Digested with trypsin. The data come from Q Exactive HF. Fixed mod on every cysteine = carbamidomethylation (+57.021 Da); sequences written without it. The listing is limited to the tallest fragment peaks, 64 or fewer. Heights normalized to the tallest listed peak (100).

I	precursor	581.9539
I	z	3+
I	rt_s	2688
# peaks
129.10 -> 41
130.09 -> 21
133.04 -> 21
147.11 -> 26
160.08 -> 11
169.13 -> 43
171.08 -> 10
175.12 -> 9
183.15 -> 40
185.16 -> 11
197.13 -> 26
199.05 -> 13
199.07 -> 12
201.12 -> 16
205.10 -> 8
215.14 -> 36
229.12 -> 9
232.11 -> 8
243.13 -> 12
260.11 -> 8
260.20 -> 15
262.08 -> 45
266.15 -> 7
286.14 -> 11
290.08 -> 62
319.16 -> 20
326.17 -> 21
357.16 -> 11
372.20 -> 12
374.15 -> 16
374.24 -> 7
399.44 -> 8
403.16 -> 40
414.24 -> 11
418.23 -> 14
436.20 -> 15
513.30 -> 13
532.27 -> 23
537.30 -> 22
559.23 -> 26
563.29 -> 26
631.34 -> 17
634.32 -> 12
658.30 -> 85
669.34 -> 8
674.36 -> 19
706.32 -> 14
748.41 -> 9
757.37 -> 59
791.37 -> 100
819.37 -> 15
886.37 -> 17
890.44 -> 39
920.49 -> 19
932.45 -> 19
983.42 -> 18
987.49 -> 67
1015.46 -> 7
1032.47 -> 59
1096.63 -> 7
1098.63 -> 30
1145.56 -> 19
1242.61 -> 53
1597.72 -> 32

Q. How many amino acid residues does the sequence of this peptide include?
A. Residues: 16.

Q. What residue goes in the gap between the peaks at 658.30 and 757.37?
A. It works out to 99.07, which fits valine (V) (residue mass 99.07).

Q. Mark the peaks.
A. 147.11 is y1; 319.16 is y3; 418.23 is y4; 532.27 is y5; 631.34 is y6; 791.37 is y7; 890.44 is y8; 987.49 is y9; 559.23 is b5; 658.30 is b6; 757.37 is b7; 129.10 is y1-H2O; 130.09 is y1-NH3; 286.14 is int GEV; 357.16 is int PVC; 374.15 is int CVN; 414.24 is int KGEV; 669.34 is int PVCVNV; 133.04 is Imm-C(cam)

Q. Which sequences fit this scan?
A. N[Deamidated]EKGEVVPVCVNVGDK, probability 0.95